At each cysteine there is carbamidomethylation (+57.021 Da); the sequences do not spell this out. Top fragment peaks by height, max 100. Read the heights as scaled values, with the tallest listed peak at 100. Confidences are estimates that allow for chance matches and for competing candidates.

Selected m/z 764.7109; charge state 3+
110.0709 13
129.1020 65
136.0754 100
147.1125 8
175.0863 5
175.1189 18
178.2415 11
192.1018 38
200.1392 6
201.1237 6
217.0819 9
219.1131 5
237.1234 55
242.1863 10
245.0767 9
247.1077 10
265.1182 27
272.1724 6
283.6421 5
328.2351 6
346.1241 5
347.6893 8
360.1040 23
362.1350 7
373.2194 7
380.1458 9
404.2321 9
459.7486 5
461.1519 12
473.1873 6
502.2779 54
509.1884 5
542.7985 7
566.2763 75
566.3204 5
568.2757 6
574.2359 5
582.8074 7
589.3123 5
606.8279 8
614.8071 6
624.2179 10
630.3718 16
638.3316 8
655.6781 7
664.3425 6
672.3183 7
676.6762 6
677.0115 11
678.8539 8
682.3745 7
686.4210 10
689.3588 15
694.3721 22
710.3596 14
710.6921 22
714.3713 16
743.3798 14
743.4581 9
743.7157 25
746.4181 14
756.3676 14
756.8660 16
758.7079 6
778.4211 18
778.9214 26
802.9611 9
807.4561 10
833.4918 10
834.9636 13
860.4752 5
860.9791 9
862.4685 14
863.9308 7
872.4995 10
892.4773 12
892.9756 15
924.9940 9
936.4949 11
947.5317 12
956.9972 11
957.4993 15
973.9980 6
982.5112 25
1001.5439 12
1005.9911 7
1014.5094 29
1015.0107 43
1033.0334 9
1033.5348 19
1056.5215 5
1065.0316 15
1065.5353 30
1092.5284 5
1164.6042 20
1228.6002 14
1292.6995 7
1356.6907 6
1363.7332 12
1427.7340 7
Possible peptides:
1) YTDEDLKAKYEELKPM(ox)FR [secure]
Modified residues: oxidation on M16
Molecular formula: C103H158N24O33S
Theoretical neutral mass: 2291.1144 Da
Share of listed intensity explained: 78%
Backbone bonds with an ion: 15 of 17
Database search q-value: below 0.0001
Order taken from the database: P15-F17
Peak annotations:
ion	m/z
y1 +R	175.1189
y4 +PM(ox)F	566.2763
y4^2	283.6421
y5 +K	694.3721
y5^2	347.6893
y6 +L	807.4561
y6^2	404.2321
y7 +E	936.4949
y8 +E	1065.5353
y9 +Y	1228.6002
y9^2	614.8071
y10 +K	1356.6907
y10^2	678.8539
y11 +A	1427.7340
y11^2	714.3713
y12^2 +K	778.4211
y13^2 +L	834.9636
y14^2 +D	892.4773
y15^2 +E	956.9972
y15^3	638.3316
y16^2 +D	1014.5094
y16^3	676.6762
y17^2 +T	1065.0316
y17^3	710.3596
b2 +YT	265.1182
b3 +D	380.1458
b4 +E	509.1884
b5 +D	624.2179
b14^2	863.9308
y4-CH4SO	502.2779
y5-CH4SO	630.3718
y6-CH4SO	743.4581
y7-CH4SO	872.4995
y7-H2O^2	459.7486
y8-CH4SO	1001.5439
y9-CH4SO	1164.6042
y9-CH4SO^2	582.8074
y10-CH4SO	1292.6995
y11-CH4SO	1363.7332
y11-CH4SO^2	682.3745
y12-CH4SO^2	746.4181
y13-CH4SO^2	802.9611
y14-CH4SO^2	860.4752
y15-CH4SO^2	924.9940
y16-CH4SO^2	982.5112
y16-NH3^2	1005.9911
y17-CH4SO^2	1033.0334
y17-NH3^2	1056.5215
b2-H2O	247.1077
b3-H2O	362.1350
a2	237.1234
precursor-CH4SO^3	743.3798
precursor-H2O^3	758.7079
KA internal	200.1392
TD internal	217.0819
LK internal	242.1863
DE internal	245.0767
KAK internal	328.2351
TDE internal	346.1241
DED internal	360.1040
TDED internal	461.1519
DEDL internal	473.1873
Imm-Y	136.0754
y16^3+i	677.0115
y17^3+i	710.6921
precursor-CH4SO^3+i	743.7157
y12^2+i	778.9214
y14-CH4SO^2+i	860.9791
y14^2+i	892.9756
y15^2+i	957.4993
y16^2+i	1015.0107
y17-CH4SO^2+i	1033.5348

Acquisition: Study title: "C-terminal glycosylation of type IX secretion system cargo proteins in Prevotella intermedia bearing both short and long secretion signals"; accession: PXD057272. Species: Prevotella intermedia ATCC 25611 = DSM 20706. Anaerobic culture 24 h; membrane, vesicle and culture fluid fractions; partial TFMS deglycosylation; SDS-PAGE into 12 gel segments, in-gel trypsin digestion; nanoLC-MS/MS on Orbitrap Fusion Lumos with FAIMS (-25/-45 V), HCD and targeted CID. The protein sample was treated with trypsin for digestion. Spectrometer: Orbitrap Fusion Lumos.